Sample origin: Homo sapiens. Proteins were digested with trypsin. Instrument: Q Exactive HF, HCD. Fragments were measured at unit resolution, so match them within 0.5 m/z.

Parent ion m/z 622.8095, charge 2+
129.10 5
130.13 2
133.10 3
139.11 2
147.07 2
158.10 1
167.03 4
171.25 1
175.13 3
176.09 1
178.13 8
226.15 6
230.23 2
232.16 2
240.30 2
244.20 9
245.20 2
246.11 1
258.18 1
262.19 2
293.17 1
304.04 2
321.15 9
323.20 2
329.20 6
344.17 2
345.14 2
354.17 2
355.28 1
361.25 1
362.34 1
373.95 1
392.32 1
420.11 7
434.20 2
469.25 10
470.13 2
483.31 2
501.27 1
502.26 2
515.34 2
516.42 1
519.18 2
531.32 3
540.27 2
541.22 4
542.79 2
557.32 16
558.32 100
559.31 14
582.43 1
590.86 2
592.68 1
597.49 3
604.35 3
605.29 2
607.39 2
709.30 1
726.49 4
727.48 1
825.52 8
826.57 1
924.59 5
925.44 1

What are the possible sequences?
C(+57.02)C(+57.02)VVEKPQPK - confident

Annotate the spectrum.
129.10: y1-H2O
133.10: a1
226.15: y2-H2O
244.20: y2
304.04: b2-NH3
321.15: b2
420.11: b3
469.25: y4
470.13: y4 isotope
542.79: y9^2
597.49: y5
726.49: y6
727.48: y6 isotope
825.52: y7
826.57: y7 isotope
924.59: y8
925.44: y8 isotope

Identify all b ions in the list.
b2 and b3.